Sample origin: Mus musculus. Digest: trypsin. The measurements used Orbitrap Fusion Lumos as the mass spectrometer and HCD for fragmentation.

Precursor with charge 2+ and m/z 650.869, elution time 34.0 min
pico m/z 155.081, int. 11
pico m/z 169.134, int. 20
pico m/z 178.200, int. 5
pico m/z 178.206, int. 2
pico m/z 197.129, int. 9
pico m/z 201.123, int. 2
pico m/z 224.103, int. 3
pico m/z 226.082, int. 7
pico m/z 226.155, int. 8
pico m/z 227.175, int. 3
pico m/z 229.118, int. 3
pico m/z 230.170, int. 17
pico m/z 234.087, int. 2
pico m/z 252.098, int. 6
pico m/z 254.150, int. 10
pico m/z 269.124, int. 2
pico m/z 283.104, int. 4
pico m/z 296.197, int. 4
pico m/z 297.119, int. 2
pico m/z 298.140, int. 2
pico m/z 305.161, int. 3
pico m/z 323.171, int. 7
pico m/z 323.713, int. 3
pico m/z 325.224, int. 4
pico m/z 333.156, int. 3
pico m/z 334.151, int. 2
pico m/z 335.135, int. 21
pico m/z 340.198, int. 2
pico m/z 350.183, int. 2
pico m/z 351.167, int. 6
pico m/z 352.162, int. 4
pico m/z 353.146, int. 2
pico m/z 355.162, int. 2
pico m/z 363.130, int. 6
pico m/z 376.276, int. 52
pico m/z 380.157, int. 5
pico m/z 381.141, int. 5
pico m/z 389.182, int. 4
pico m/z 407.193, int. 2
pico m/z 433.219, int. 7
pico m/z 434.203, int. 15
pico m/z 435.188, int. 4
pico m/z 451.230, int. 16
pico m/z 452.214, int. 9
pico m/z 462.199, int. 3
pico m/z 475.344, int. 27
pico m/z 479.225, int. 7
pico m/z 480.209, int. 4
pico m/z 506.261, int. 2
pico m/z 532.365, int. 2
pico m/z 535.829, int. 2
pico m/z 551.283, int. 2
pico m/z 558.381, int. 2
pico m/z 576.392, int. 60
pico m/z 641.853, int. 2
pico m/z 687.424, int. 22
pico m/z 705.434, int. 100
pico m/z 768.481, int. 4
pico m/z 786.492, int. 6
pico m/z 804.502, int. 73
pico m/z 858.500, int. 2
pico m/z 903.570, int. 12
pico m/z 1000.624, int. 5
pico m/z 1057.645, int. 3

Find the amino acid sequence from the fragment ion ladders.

The precursor m/z of 650.869 at charge 2+ translates to a neutral mass of 1299.723 Da.

For the y series, read from the C-terminus and start from water plus a proton (19.018):
y1 376.276: +357.258 = K(+229.16)
y2 475.344: +99.068 = V
y3 576.392: +101.048 = T
y4 705.434: +129.042 = E
y5 804.502: +99.068 = V
y6 903.570: +99.068 = V
y7 1000.624: +97.054 = P
y8 1057.645: +57.021 = G
From the last y ion to the intact peptide (MH+): 243.09 = tentatively D + Q, or E + N, or G + W, order unknown

That gives {243.09}GPVVETVK[TMT6plex]; these steps do not settle the rest.

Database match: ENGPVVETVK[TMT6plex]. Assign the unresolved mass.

243.09 Da is EN, whose residues add up to 243.086.
The whole peptide comes to 1299.724 Da, against 1299.723 measured.

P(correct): 0.99
Fragment annotation: 155.081: GP internal | 169.134: PV-CO internal | 197.129: PV internal | 201.123: TV internal | 226.082: b2-H2O | 229.118: VE internal | 230.170: intact tag | 254.150: GPV internal | 269.124: NGP internal | 283.104: b3-H2O | 296.197: PVV internal | 376.276: y1 | 380.157: b4-H2O | 381.141: b4-NH3 | 475.344: y2 | 479.225: b5-H2O | 480.209: b5-NH3 | 558.381: y3-H2O | 576.392: y3 | 687.424: y4-H2O | 705.434: y4 | 786.492: y5-H2O | 804.502: y5 | 903.570: y6 | 1000.624: y7 | 1057.645: y8